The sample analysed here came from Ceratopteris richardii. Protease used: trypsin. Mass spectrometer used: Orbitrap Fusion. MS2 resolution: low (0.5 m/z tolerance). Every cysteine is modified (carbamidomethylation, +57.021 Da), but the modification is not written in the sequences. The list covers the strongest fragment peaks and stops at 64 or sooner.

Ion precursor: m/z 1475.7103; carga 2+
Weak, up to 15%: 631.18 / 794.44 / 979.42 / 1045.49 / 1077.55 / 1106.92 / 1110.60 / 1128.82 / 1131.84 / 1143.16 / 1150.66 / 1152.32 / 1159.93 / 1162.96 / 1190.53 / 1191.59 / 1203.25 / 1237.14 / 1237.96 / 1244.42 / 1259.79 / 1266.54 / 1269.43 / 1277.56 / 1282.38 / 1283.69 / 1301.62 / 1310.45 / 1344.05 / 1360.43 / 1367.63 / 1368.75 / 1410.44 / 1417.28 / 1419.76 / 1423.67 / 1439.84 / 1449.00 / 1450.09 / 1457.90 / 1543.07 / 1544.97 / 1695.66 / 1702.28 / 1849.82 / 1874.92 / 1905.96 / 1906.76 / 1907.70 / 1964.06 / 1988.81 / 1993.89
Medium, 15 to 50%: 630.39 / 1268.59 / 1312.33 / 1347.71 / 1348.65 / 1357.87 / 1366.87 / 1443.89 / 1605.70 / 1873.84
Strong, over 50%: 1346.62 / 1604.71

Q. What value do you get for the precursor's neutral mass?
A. Subtract 1.00728 from the m/z and multiply the result by 2: 2949.406 Da.

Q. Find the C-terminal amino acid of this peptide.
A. Leucine or isoleucine [L/I].

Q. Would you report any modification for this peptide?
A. Yes, report oxidation on M19.

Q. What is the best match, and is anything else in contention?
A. {"TLLSPNPAPADSHTSDPGM[Oxidation]TGSGIPNSISI": 0.98}

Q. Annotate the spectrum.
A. 630.39 = y6, 1045.49 = y11, 1346.62 = y14, 1873.84 = y19, 1162.96 = y24++, 1268.59 = y26++, 1312.33 = y27++, 1368.75 = y28++, 794.44 = b8, 1077.55 = b11, 1301.62 = b13, 1604.71 = b16, 1905.96 = b19, 1266.54 = b26++, 1366.87 = b28++, 1410.44 = b29++, 1259.79 = y26-H2O++, 1283.69 = b13-H2O, 1347.71 = y14 M+1, 1605.70 = b16 M+1, 1874.92 = y19 M+1

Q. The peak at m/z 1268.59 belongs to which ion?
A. m/z 1268.59: y26++, the last 26 residues (PNPAPADSHTSDPGMTGSGIPNSISI), charge 2+.